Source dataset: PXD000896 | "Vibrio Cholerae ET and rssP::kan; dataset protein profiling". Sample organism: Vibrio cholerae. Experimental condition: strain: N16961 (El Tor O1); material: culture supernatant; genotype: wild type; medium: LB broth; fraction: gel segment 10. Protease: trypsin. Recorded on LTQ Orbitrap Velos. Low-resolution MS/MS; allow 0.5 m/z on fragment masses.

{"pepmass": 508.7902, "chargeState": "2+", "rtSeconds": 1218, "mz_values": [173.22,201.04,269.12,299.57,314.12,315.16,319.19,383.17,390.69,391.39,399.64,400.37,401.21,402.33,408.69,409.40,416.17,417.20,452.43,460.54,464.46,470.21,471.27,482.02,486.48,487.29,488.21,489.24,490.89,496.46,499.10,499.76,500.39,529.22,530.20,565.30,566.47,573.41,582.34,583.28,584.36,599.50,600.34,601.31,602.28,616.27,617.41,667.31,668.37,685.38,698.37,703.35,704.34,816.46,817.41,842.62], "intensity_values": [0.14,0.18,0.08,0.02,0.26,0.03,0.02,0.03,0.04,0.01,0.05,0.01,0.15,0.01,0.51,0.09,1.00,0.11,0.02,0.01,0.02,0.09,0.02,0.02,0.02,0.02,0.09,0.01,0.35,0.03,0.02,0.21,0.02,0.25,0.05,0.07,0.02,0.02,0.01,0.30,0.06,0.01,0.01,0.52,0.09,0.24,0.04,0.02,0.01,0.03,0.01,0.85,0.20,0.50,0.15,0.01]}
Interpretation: SLISSLPGSR
ID confidence: high
Modifications: none; Molecular formula: C43H77N13O15; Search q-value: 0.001; Order taken from the database: S1-L2, P7-R10
Annotation: a2 (173.22), b2 (201.04), y6-H2O 2+ (299.57), b3 (314.12), b4-H2O (383.17), y8-H2O 2+ (399.64), b4 (401.21), b4 isotope (402.33), y8 2+ (408.69), y4 (416.17), y4 isotope (417.20), b5-H2O (470.21), b5-H2O isotope (471.27), b5 (488.21), b5 isotope (489.24), precursor-H2O 2+ (499.76), y5 (529.22), y5 isotope (530.20), b6-H2O (583.28), b6-H2O isotope (584.36), b6 (601.31), b6 isotope (602.28), y6 (616.27), y6 isotope (617.41), y7-H2O (685.38), y7 (703.35), y7 isotope (704.34), y8 (816.46), y8 isotope (817.41)